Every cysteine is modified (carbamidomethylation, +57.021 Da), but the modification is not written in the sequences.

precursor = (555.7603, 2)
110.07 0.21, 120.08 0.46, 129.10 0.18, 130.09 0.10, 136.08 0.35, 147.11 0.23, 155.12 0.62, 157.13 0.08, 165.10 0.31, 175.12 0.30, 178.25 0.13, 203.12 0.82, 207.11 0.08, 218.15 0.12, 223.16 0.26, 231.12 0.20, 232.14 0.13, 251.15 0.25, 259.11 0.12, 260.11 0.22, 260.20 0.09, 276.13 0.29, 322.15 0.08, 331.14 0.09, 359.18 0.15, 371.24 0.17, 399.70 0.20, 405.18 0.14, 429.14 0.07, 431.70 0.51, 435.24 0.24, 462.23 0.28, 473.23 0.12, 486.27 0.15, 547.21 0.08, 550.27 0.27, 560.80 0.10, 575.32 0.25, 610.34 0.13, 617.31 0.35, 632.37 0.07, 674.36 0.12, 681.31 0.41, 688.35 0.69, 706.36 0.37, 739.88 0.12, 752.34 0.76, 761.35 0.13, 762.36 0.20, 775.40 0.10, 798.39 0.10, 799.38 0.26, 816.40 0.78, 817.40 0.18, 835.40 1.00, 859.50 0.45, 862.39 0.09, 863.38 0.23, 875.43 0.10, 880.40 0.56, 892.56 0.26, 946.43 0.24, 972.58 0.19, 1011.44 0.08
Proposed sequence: VMQAMDLM[Oxidation]R
Match probability: 99%
Chemical formula: C44H79N13O14S3 | Theoretical neutral mass: 1109.5032 Da | Explained intensity: 42% | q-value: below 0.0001 | Neutral mass: 1109.506 Da | Order not fixed by the main ion series: none
Peaks accounted for:
y1 175.12
a2 203.12
b2 231.12
y2 322.15
int(MQA) 331.14
b3 359.18
y3-CH4SO 371.24
y7-H2O^2 431.70
y3 435.24
y4-CH4SO 486.27
y4 550.27
y5-CH4SO 617.31
y5 681.31
y6-CH4SO 688.35
y6 752.34
y7-CH4SO 816.40
y7-H2O 862.39
y7-NH3 863.38
y7 880.40
y8 1011.44
Another precursor seems to contribute: FQEMITEGR, charge 2, m/z 555.77; its peaks: y2 232.14, b2 276.13, b3 405.18, y4 462.23, y5 575.32, y6 706.36, y7 835.40

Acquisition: The sample derives from Moorella thermoacetica ATCC 39073. For digestion, trypsin was used. Instrument and fragmentation method: Orbitrap Fusion Lumos, HCD.